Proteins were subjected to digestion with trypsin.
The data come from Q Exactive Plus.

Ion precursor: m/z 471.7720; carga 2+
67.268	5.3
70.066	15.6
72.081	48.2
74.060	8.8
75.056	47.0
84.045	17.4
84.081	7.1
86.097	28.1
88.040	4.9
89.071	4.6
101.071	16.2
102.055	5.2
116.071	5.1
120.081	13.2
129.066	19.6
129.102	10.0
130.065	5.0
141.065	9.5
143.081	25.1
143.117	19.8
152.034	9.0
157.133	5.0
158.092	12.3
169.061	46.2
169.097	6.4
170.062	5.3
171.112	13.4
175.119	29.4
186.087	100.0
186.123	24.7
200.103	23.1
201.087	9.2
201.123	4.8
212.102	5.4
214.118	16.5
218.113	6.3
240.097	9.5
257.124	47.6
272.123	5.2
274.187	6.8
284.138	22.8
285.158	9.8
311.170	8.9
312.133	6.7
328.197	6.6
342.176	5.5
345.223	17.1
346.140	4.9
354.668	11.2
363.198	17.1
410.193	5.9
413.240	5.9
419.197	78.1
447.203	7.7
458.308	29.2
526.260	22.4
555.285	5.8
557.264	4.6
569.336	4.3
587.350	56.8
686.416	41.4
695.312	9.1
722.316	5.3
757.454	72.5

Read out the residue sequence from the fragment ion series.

Since the precursor at m/z 471.7720 has charge 2+, its neutral mass is 941.529 Da.

Stepping through the y ions from the C-terminus, beginning from water plus a proton (19.018):
y1 175.119: +156.101 = R
y2 274.187: +99.068 = V
y3 345.223: +71.036 = A
y4 458.308: +113.085 = L/I
y5 587.350: +129.042 = E
y6 686.416: +99.066 = V
y7 757.454: +71.038 = A
What remains between the final y ion and the whole peptide (MH+)? 185.08 = a gap, perhaps A + N, or G + Q

With a proton (1.007) as the starting point, the b ladder from the N-terminus reads:
b2 186.087: +185.080 = a gap, perhaps A + N, or G + Q
b3 257.124: +71.037 = A

That gives [185.080 Da]AVELAVR; these steps do not settle the rest. Any L could be I.

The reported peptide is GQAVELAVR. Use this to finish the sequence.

- GQ: calculated 185.080, observed 185.080
Whole peptide: calculated 941.529 Da, measured 941.529.

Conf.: firm
Interpreted peaks: 72.081 [imm. V] | 84.045 [imm. E-H2O] | 86.097 [imm. L/I] | 101.071 [imm. Q] | 102.055 [imm. E] | 143.117 [internal AV-CO] | 158.092 [a2] | 169.061 [b2-NH3] | 170.062 [b2-NH3+i] | 171.112 [internal AV] | 175.119 [y1] | 186.087 [b2] | 200.103 [internal QA] | 240.097 [b3-NH3] | 257.124 [b3] | 274.187 [y2] | 328.197 [y3-NH3] | 345.223 [y3] | 413.240 [internal AVEL] | 458.308 [y4] | 569.336 [y5-H2O] | 587.350 [y5] | 686.416 [y6] | 757.454 [y7]